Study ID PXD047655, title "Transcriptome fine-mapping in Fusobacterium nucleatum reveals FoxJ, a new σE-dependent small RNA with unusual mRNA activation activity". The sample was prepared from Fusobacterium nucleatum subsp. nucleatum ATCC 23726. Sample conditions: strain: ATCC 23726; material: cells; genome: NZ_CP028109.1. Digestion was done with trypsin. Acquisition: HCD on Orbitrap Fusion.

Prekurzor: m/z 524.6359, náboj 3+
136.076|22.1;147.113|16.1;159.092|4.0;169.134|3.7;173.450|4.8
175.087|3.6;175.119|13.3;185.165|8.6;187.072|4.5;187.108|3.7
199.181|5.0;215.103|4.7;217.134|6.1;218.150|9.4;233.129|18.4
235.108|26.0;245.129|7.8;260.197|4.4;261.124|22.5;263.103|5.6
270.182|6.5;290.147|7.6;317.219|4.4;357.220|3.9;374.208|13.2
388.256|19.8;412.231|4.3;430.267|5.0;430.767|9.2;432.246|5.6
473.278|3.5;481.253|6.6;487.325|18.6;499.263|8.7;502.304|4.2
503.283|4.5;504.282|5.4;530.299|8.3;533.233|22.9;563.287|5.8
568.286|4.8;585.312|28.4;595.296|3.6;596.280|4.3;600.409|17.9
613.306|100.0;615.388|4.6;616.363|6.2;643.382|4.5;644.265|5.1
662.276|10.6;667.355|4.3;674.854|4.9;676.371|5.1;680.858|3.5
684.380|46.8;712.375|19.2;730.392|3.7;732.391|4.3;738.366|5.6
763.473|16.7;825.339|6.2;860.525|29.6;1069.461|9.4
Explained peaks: b6 (613.306) | a7 (684.380) | y8 (860.525) | a6 (585.312) | int(PY) (261.124) | immonium Y (136.076) | y4 (388.256) | b7 (712.375) | y5 (487.325) | int(PY-CO) (233.129) | y6 (600.409) | y7 (763.473) | y1 (147.113) | int(PYI) (374.208) | y2 (218.150) | y8²⁺ (430.767) | b5 (499.263) | int(PYIVG) (530.299) | b5-H2O (481.253) | int(IVG) (270.182) | int(PYIVGL) (643.382) | b6-NH3 (596.280) | b4 (412.231) | b6-H2O (595.296) | int(VPYI) (473.278)
Potential peptides: {"RPGTSNVPYIVGLAK": 0.99}
Modifications: none | Theoretical neutral mass: 1570.8831 Da | Share of listed intensity explained: 64% | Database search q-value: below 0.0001 | From protein: Cysteine desulfurase (nifS, D5RE20) | Observed mass: 1570.886 Da